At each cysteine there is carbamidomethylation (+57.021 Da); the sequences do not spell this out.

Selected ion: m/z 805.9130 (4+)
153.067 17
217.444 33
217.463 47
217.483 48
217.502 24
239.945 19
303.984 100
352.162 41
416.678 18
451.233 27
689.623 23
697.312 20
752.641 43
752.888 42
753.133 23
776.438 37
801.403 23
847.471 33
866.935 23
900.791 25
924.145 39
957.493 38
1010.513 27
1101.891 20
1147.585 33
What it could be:
* VDHVALTATHEETTQVLEVHYAPYVEIR (good, 90%)
Formula: C144H222N38O46 | Error: +0.9 ppm | Share of listed intensity explained: 34% | Bond coverage: 7 of 27
Matched peaks: 352.162 = b3, 924.145 = y24+++, 776.438 = y6, 847.471 = y7, 1147.585 = y9, 451.233 = b4, 1010.513 = y8, 866.935 = b16++, 801.403 = precursor-H2O++++

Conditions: The specimen is from Danio rerio. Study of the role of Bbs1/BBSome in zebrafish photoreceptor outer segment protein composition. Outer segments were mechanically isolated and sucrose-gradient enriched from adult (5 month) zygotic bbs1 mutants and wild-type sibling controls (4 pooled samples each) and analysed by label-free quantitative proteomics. The sample: material: photoreceptor outer segments (retina); genotype: wild type sibling; time: adult, 5 months; extract: sucrose gradient enriched outer segments. Enzyme used for proteolysis: trypsin. The instrument in this experiment was Q Exactive HF; ions were fragmented by HCD.